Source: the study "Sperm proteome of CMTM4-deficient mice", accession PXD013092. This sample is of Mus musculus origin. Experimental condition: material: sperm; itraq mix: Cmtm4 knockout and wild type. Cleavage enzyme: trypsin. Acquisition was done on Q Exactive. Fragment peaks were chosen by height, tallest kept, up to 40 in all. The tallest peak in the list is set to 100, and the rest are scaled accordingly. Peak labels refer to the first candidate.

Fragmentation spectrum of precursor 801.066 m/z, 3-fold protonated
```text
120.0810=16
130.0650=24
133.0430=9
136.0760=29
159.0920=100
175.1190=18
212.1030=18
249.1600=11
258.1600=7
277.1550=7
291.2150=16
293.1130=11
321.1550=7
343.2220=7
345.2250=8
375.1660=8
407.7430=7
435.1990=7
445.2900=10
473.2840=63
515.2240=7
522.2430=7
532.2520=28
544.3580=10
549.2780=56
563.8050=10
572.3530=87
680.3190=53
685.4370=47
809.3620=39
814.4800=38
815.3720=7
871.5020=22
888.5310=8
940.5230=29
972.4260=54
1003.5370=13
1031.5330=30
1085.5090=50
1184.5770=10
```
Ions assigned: {"175.1190": "y1", "549.2780": "y4", "680.3190": "y5", "809.3620": "y6", "972.4260": "y7", "1085.5090": "y8", "1184.5770": "y9", "345.2250": "b2", "473.2840": "b3", "572.3530": "b4", "685.4370": "b5", "814.4800": "b6", "871.5020": "b7", "1031.5330": "b8", "321.1550": "y2-17", "435.1990": "y3-17", "532.2520": "y4-17", "445.2900": "a3", "544.3580": "a4", "1003.5370": "a8", "212.1030": "internal PN", "249.1600": "internal LY-28", "277.1550": "internal LY", "293.1130": "internal YE", "375.1660": "internal PNY", "133.0430": "Imm-C(cam)", "136.0760": "Imm-Y", "159.0920": "Imm-W"}
Proposed sequence: (+144.10)-SLQVLEGC(+57.02)WVLYEMPNYR - confident, 99%
PTMs: an iTRAQ 4-plex tag on the N-terminus and carbamidomethylation on C8; Molecular formula: C106[13C]3H165N26[15N]O30S2; Calculated monoisotopic mass: 2400.1728 Da; Intensity explained: 85%; Backbone bonds with an ion: 14 of 17; Protein match: Gamma-crystallin C (Crygc, Q61597); Residues: 123-140; Species: Mus musculus; Order not fixed by the main ion series: S1-L2, P15-Y17